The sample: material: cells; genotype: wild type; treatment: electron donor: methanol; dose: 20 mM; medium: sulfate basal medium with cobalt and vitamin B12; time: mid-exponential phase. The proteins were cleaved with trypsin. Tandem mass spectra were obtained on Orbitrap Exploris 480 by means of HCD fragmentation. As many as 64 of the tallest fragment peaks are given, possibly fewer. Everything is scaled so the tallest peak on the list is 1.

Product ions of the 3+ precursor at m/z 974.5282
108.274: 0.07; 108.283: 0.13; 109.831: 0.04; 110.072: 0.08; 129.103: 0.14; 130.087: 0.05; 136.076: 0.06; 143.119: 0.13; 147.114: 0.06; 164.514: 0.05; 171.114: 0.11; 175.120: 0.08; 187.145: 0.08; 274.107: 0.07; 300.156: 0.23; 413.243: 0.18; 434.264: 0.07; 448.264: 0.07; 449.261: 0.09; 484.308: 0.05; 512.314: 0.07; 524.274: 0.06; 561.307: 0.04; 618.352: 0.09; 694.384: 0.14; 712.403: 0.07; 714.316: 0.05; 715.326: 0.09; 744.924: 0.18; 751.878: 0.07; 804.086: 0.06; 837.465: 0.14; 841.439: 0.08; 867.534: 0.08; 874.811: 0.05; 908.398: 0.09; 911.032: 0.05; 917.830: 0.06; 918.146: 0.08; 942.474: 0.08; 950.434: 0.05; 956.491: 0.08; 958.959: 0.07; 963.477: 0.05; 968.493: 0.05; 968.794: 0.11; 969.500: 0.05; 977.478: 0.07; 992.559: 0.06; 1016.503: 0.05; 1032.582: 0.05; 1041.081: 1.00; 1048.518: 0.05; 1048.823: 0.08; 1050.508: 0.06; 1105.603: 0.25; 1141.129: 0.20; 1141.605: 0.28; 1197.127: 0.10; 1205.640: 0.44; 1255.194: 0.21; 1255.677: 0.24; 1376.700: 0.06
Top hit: GIELVEAEPYFGKPGVPGVDRPPTQLR [99%]
Modifications: none
Formula: C133H209N35O39
Error: +6.2 ppm
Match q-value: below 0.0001
Residues the ladder does not order: G1-I2, G12-K13, P14-V16, P17-D20, R21-L26
Peak assignments:
136.076  imm. Y
143.119  a2
171.114  b2
175.120  y1
300.156  b3
413.243  b4
434.264  y7 2+
512.314  b5
561.307  y10-NH3 2+
618.352  y11 2+
694.384  b7-H2O
712.403  b7
744.924  y14 2+
837.465  y16 2+
841.439  b8
867.534  y7
874.811  y24 3+
911.032  y17 2+
917.830  y25 3+
992.559  y18 2+
1032.582  y19-NH3 2+
1041.081  y19 2+
1105.603  y20 2+
1141.129  y21 2+
1197.127  y22-NH3 2+
1205.640  y22 2+
1255.194  y23 2+